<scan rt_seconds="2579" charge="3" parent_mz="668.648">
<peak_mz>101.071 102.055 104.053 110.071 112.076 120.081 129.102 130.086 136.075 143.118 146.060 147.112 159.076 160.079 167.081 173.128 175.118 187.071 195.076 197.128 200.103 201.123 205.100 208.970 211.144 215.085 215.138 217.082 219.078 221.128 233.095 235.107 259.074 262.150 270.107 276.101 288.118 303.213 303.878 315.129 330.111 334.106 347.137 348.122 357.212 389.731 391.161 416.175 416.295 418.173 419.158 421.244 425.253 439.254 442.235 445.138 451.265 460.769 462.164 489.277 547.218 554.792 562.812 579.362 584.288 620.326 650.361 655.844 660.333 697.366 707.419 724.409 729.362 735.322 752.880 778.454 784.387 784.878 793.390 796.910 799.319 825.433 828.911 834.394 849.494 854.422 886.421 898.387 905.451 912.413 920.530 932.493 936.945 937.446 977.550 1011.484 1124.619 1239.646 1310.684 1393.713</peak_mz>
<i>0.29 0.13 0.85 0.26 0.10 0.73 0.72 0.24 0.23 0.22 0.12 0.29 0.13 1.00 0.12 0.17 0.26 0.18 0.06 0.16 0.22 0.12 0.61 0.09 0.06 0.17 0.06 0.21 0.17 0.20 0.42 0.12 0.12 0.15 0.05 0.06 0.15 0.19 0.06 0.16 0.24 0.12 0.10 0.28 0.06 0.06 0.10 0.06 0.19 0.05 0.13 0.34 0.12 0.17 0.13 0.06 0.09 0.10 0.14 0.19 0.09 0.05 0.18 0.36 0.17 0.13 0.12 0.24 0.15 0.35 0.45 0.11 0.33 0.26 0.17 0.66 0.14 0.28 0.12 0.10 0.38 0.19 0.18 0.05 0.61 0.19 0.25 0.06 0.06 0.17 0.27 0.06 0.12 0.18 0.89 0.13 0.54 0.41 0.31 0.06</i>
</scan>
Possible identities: {"MTDAQM[Oxidation]ADFGAAAQYLRK": "very high, 99%"}
Modified residues: oxidation on M6 | Molecular formula: C85H134N24O28S2 | Backbone bonds with an ion: 17 of 17 | Protein match: Myosin-6 (MYH6, P13533) | Residues: 1-18 | Organism: Homo sapiens | Measured neutral mass: 2002.922 Da | Order not shown by the fragments: none
Peak annotations:
147.112,y1+ +K
303.213,y2+ +R
416.295,y3+ +L
579.362,y4+ +Y
707.419,y5+ +Q
778.454,y6+ +A
389.731,y6++
849.494,y7+ +A
425.253,y7++
920.530,y8+ +A
460.769,y8++
977.550,y9+ +G
489.277,y9++
1124.619,y10+ +F
562.812,y10++
1239.646,y11+ +D
620.326,y11++
1310.684,y12+ +A
655.844,y12++
729.362,y13++ +M[Oxidation]
793.390,y14++ +Q
828.911,y15++ +A
886.421,y16++ +D
936.945,y17++ +T
233.095,b2+ +MT
348.122,b3+ +D
419.158,b4+ +A
547.218,b5+ +Q
129.102,y1-H2O+
130.086,y1-NH3+
1393.713,y13-CH4SO+
697.366,y13-CH4SO++
784.387,y14-H2O++
784.878,y14-NH3++
796.910,y15-CH4SO++
854.422,y16-CH4SO++
215.085,b2-H2O+
330.111,b3-H2O+
205.100,a2+
391.161,a4+
159.076,int. DA-CO
187.071,int. DA
200.103,int. AQ
217.082,int. TD
219.078,int. M[Oxidation]A
270.107,int. TDA-H2O
276.101,int. QM[Oxidation]
288.118,int. TDA
315.129,int. DAQ
334.106,int. M[Oxidation]AD
347.137,int. AQM[Oxidation]
416.175,int. TDAQ
418.173,int. AQM[Oxidation]A
462.164,int. DAQM[Oxidation]
101.071,imm(Q)
104.053,imm(M)
120.081,imm(F)
136.075,imm(Y)
937.446,y17++ isotope

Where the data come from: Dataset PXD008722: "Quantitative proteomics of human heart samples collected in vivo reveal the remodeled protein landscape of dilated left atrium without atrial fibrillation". The material is from Homo sapiens. Conditions of this sample: material: right atrium biopsy; clinical group: mitral valve regurgitation; fraction: 3. The protein sample was treated with trypsin for digestion. Tandem mass spectra were obtained on Q Exactive by means of HCD fragmentation.